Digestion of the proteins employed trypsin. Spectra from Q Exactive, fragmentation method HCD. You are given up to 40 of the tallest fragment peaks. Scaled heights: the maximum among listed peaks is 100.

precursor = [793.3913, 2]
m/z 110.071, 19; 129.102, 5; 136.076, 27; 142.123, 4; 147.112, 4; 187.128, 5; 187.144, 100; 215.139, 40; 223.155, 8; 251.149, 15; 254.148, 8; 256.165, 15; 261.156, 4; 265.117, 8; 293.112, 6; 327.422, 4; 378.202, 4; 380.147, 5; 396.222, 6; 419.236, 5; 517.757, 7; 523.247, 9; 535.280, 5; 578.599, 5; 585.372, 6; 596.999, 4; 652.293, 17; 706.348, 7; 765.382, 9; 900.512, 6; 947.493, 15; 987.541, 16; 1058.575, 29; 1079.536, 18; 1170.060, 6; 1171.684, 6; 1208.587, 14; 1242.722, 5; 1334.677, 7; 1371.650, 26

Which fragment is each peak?
147.11: y1 +K, 261.16: y2 +N, 523.25: y4 +FD, 652.29: y5 +E, 765.38: y6 +I, 1079.54: y9 +SNL, 1208.59: y10 +E, 1371.65: y11 +Y, 215.14: b2 +TI, 378.20: b3 +Y, 129.10: y1-H2O, 187.14: a2, 265.12: internal-YE-CO, 293.11: internal-YE, 380.15: internal-YES, 136.08: Y immonium

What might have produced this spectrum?
TIYESNLIEFDNK
Assignment confidence: near certain, 99%

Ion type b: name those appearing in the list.
b2 and b3.